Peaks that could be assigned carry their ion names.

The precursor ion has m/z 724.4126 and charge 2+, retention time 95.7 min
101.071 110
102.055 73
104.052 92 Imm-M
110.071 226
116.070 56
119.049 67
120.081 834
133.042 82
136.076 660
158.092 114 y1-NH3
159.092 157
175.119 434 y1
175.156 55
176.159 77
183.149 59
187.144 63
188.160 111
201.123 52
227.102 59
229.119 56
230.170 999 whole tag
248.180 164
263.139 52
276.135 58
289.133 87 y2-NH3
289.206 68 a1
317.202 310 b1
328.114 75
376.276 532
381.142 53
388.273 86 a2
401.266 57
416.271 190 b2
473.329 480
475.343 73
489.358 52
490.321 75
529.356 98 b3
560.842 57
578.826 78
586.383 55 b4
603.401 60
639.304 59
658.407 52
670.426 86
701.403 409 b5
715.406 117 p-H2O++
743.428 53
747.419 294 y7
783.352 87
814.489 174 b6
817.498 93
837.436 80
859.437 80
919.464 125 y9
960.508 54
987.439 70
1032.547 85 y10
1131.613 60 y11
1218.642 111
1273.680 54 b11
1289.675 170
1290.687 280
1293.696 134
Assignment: (+229.16)-SVLGDILGSAMR (very high)
Mods: a TMT 6/10/11-plex tag on the N-terminus
Chemical formula: C59[13C]4H111N16[15N]O19S
Calculated monoisotopic mass: 1446.8067 Da
Bond coverage: 7 of 11
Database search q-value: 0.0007
From protein: Alpha-2-macroglobulin (A2M, Q7SIH1)
Residues: 986-997
Taxon: Bos taurus
Stretches of unproven order: L7-M11

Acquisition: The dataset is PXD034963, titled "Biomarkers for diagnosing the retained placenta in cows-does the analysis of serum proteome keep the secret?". Organism: Bos taurus. Cleavage enzyme: trypsin. Instrument = Q Exactive.